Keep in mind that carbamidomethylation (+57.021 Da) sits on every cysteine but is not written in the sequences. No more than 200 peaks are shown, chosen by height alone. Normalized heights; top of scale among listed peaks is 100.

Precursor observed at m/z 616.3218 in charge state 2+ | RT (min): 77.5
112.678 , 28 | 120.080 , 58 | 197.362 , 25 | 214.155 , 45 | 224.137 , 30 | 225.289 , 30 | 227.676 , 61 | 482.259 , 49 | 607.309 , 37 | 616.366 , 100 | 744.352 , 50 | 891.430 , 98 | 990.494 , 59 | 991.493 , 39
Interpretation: QLVFFDFSTK - 0.90
Modified residues: none
Chemical formula: C60H86N12O16
Theoretical neutral mass: 1230.6285 Da
Precursor mass error: +0.5 ppm
Share of listed intensity explained: 66%
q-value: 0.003
Source protein: NLR family CARD domain-containing protein 4 (NLRC4, Q9NPP4)
Residues: 966-975
Organism: Homo sapiens
Neutral mass: 1230.629 Da
Residues whose order the peaks leave open: Q1-L2, F5-D6, F7-K10
Peak identities: 120.080 F immonium | 214.155 a_2 | 224.137 b_2-H2O | 482.259 y_4 | 607.309 prec-H2O++ | 744.352 y_6 | 891.430 y_7 | 990.494 y_8 | 991.493 y_8 M+1

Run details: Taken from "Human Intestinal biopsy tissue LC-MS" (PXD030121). Taxonomy: Homo sapiens. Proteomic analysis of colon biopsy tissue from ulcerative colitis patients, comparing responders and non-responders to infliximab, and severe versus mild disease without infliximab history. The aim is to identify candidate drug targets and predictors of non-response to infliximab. Sample details: material: colon biopsy tissue; clinical group: severe ulcerative colitis; treatment: none (no infliximab history). Cleavage enzyme: trypsin. Fragmentation: HCD; instrument: Orbitrap Exploris 480.